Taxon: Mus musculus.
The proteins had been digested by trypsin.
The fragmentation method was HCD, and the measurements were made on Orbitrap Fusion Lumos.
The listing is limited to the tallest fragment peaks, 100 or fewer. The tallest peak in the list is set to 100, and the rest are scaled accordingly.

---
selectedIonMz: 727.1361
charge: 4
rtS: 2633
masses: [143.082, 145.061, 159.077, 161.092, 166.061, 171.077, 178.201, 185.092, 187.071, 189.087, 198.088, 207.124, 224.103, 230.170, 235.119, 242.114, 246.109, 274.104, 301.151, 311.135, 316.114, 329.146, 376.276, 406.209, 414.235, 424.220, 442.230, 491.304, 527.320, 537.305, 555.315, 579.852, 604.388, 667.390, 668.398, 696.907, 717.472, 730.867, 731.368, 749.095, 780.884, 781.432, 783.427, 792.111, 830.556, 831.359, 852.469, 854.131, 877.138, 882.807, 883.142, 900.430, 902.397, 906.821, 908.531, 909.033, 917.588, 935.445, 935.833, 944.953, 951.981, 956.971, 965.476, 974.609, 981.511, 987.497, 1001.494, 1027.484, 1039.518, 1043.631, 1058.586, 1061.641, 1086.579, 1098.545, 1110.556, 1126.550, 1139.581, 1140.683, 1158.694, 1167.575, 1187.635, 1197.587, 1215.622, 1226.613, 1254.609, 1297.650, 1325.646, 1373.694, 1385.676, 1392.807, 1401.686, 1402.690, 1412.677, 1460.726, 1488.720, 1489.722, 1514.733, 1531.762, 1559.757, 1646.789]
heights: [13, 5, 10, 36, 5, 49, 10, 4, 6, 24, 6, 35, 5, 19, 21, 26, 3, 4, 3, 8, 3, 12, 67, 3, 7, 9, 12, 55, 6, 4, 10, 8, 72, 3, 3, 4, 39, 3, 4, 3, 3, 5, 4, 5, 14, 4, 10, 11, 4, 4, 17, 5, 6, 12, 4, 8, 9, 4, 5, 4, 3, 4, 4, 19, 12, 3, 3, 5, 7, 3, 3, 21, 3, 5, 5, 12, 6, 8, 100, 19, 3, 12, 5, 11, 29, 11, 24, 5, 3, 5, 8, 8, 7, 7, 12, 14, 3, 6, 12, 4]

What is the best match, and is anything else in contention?
TSASGEEANSRPVVQPHPSGSLIIDK(tmt), 99%

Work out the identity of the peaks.
1158.694 y9; 604.388 y3; 376.276 y1; 491.304 y2; 171.077 b2-H2O; 717.472 y4; 161.092 a2; 207.124 internal PH-CO; 242.114 b3-H2O; 189.087 b2; 1061.641 y8; 235.119 internal PH; 230.170 intact tag; 974.609 y7; 830.556 y5; 329.146 b4-H2O; 442.230 internal PSGSL; 555.315 internal PSGSLI; 159.077 internal SA; 917.588 y6; 1140.683 y9-H2O; 579.852 y9(2+); 909.033 y15(2+) isotope; 187.071 internal GE; 145.061 internal SG; 1392.807 y11; 882.807 y23(3+); 696.907 y11(2+); 274.104 internal SGE; 908.531 y15(2+); 185.092 internal PS; 1043.631 y8-H2O; 316.114 internal GEE; 246.109 internal SAS; 1385.676 b14